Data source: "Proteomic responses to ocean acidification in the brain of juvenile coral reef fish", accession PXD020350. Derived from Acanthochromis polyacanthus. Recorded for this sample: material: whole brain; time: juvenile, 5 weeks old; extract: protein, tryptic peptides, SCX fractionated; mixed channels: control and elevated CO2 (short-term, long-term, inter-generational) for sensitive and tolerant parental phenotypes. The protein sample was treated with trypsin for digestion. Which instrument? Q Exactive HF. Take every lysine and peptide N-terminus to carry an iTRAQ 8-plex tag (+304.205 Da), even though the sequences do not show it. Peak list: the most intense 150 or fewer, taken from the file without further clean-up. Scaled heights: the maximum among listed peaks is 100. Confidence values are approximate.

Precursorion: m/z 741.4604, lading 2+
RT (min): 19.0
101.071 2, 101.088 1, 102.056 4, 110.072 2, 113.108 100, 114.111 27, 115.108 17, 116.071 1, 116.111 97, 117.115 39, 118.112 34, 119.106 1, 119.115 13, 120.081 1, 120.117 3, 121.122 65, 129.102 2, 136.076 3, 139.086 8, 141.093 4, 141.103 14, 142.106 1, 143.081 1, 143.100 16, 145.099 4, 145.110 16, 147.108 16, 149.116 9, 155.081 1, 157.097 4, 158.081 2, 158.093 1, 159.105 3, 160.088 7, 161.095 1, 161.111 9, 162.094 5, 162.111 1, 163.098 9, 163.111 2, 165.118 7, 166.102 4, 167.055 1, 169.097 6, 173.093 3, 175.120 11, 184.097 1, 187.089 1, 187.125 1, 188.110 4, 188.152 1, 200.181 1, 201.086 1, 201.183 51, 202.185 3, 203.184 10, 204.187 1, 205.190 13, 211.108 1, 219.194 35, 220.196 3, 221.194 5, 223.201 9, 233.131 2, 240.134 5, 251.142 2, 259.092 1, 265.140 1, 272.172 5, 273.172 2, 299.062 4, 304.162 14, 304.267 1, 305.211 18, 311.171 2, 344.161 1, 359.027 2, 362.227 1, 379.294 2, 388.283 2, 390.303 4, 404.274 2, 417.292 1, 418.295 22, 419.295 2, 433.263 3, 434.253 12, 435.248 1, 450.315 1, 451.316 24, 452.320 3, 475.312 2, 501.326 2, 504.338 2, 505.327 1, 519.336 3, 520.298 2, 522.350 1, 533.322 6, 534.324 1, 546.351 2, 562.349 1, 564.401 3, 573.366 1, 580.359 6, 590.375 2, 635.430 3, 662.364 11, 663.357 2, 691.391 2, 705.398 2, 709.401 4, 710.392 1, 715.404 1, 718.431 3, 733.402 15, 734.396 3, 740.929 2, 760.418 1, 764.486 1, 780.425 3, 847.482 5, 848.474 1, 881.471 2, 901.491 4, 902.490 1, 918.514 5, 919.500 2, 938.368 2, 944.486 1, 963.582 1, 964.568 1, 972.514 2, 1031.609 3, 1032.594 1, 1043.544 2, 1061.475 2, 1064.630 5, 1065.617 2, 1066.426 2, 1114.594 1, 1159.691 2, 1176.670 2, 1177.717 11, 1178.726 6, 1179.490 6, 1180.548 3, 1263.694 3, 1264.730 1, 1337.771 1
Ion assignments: 451.32 y1 | 564.40 y2 | 635.43 y3 | 764.49 y4 | 963.58 y6 | 1064.63 y7 | 418.30 b1 | 519.34 b2 | 590.38 b3 | 718.43 b4 | 847.48 b5 | 918.51 b6 | 1031.61 b7 | 501.33 b2-H2O | 901.49 b6-NH3 | 390.30 a1 | 101.07 imm Q | 102.06 imm E | 305.21 cleaved tag | 113.11 tag reporter | 114.11 tag reporter | 115.11 tag reporter | 116.11 tag reporter | 117.12 tag reporter | 118.11 tag reporter | 119.11 tag reporter | 119.12 tag reporter | 120.12 tag reporter | 121.12 tag reporter | 419.30 b1 M+1 | 452.32 y1 M+1 | 902.49 b6-NH3 M+1
Candidates, best first: {"ITAQEALK": 0.95, "ITAEQALK": 0.05}
PTMs: only the fixed ones; Calculated mass: 1480.9075 Da; Error: -0.8 ppm; Explained intensity: 51%; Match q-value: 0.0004; Measured neutral mass: 1480.906 Da; Order taken from the database: none